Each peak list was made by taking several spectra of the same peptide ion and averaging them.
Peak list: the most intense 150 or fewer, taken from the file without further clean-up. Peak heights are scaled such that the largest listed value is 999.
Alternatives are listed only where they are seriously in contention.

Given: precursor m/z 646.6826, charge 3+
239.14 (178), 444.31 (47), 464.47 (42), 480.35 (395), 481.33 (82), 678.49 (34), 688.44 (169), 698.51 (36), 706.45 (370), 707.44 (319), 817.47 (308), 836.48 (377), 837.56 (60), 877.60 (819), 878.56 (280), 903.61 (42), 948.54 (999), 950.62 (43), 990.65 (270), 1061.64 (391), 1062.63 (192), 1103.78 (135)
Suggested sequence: HTPEQLELLLGNLFEGK [90%]
PTMs: none; Formula: C88H140N22O27; Cleavages seen: 7 of 16; Order not shown by the fragments: H1-T2, P3-L6, L10-G11, N12-L13, F14-K17
Identified fragments: 480.35 is y4, 707.44 is y6, 877.60 is y8, 990.65 is y9, 1103.78 is y10, 239.14 is b2, 706.45 is b6, 948.54 is b8, 1061.64 is b9, 688.44 is b6-H2O, 817.47 is b7-H2O, 678.49 is a6, 481.33 is y4 13C, 878.56 is y8 13C, 1062.63 is b9 13C

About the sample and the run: Material from Zea mays was analysed. Fragmentation by HCD. Fragments were measured at unit resolution, so match them within 0.5 m/z.